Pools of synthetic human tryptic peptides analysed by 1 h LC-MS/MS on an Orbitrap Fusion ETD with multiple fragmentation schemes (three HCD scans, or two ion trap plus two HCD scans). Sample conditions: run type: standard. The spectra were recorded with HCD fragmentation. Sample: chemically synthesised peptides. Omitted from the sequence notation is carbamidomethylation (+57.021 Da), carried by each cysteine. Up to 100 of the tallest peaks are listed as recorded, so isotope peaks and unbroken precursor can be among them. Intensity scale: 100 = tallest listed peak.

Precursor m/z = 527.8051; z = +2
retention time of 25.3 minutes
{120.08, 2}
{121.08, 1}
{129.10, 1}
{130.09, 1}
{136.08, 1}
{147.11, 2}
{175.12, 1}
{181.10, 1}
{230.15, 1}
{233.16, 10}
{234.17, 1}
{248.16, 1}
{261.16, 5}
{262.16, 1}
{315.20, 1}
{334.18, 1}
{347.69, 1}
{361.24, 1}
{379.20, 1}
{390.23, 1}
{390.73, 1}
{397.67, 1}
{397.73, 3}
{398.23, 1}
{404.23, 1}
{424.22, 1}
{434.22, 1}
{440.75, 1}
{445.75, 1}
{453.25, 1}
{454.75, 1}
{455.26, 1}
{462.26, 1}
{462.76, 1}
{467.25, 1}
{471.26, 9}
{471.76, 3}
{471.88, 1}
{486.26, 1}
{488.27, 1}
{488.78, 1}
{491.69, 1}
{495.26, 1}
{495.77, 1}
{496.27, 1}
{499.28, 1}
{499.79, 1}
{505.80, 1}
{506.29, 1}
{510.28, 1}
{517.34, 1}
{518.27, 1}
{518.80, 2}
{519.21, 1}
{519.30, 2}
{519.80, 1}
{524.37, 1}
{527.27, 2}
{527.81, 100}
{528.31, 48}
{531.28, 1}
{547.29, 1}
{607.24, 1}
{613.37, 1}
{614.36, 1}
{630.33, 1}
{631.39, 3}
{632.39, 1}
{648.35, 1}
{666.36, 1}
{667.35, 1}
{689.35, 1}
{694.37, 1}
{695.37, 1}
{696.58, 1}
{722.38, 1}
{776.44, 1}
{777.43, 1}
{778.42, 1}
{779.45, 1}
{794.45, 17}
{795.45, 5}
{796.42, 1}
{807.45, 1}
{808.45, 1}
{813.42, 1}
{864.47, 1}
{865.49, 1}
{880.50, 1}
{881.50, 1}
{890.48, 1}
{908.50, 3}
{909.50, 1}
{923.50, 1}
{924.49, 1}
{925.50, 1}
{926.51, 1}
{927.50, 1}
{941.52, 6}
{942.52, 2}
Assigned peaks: 120.08 = imm(F), 121.08 = imm(F) M+1, 129.10 = y1-H2O, 130.09 = y1-NH3, 136.08 = imm(Y), 147.11 = y1, 230.15 = y2-H2O, 233.16 = a2, 234.17 = a2 M+1, 248.16 = y2, 261.16 = b2, 262.16 = b2 M+1, 347.69 = b5++, 361.24 = y3, 397.73 = y6++, 398.23 = y6++ M+1, 404.23 = b6++, 424.22 = b3, 445.75 = b7-H2O++, 454.75 = b7++, 455.26 = b7++ M+1, 462.26 = y7-H2O++, 471.26 = y7++, 471.76 = y7++ M+1, 517.34 = y4, 518.80 = p-H2O++, 527.81 = p++, 528.31 = p++ M+1, 547.29 = internal-YNRL, 613.37 = y5-H2O, 614.36 = y5-NH3, 631.39 = y5, 632.39 = y5 M+1, 694.37 = b5, 695.37 = b5 M+1, 776.44 = y6-H2O, 777.43 = y6-NH3, 779.45 = a6, 794.45 = y6, 795.45 = y6 M+1, 807.45 = b6, 808.45 = b6 M+1, 890.48 = b7-H2O, 908.50 = b7, 909.50 = b7 M+1, 923.50 = y7-H2O, 924.49 = y7-NH3, 925.50 = y7-NH3 M+1, 941.52 = y7, 942.52 = y7 M+1
Match: IFYNRLTK
Certainty: 99%
Could also be: none
Elemental formula: C50H79N13O12 | Monoisotopic mass: 1053.5971 Da | Precursor error: -1.4 ppm | Explained intensity: 95% | Cleavages seen: 7 of 7 | Stretches of unproven order: none